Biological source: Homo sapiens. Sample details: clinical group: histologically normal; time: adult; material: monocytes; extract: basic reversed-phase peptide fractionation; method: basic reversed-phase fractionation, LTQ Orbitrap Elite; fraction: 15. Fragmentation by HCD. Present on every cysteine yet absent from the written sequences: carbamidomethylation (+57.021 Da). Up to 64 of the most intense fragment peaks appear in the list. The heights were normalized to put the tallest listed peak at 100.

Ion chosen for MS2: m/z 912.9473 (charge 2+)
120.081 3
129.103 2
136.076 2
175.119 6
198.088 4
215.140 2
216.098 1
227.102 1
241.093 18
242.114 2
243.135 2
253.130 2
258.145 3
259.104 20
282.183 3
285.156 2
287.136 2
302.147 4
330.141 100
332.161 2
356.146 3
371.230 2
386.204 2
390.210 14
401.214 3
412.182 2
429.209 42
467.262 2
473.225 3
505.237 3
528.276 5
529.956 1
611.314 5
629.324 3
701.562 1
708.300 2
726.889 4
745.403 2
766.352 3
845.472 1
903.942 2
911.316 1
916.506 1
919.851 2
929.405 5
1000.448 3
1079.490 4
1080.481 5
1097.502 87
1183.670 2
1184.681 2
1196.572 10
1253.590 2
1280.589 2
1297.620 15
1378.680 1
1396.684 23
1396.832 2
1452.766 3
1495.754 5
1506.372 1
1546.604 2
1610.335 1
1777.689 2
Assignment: [Carbamyl]-TNAVVTVPAYFNDSQR (0.99)
PTMs: carbamylation on the N-terminus
Calculated mass: 1823.8802 Da
Explained intensity: 87%
Bonds covered: 12 of 15
Stretches of unproven order: T1-N2, F11-N12, S14-Q15
Matched peaks:
120.081 3 imm F
129.103 2 unassigned
136.076 2 imm Y
175.119 6 y1
198.088 4 int(SQ-H2O)
215.140 2 unassigned
216.098 1 int(SQ)
227.102 1 unassigned
241.093 18 b2-H2O
242.114 2 unassigned
243.135 2 unassigned
253.130 2 unassigned
258.145 3 unassigned
259.104 20 b2
282.183 3 unassigned
285.156 2 int(NAV)
287.136 2 unassigned
302.147 4 a3
330.141 100 b3
332.161 2 int(PAY)
356.146 3 unassigned
371.230 2 int(AVVT)
386.204 2 unassigned
390.210 14 y3
401.214 3 a4
412.182 2 b4-NH3
429.209 42 b4
467.262 2 unassigned
473.225 3 unassigned
505.237 3 y4
528.276 5 b5
529.956 1 unassigned
611.314 5 b6-H2O
629.324 3 b6
701.562 1 unassigned
708.300 2 int(PAYFND)
726.889 4 unassigned
745.403 2 unassigned
766.352 3 y6
845.472 1 unassigned
903.942 2 parent-H2O^2+
911.316 1 unassigned
916.506 1 unassigned
919.851 2 unassigned
929.405 5 y7
1000.448 3 y8
1079.490 4 y9-H2O
1080.481 5 y9-NH3
1097.502 87 y9
1183.670 2 unassigned
1184.681 2 unassigned
1196.572 10 y10
1253.590 2 unassigned
1280.589 2 y11-NH3
1297.620 15 y11
1378.680 1 y12-H2O
1396.684 23 y12
1396.832 2 unassigned
1452.766 3 unassigned
1495.754 5 y13
1506.372 1 unassigned
1546.604 2 unassigned
1610.335 1 unassigned
1777.689 2 unassigned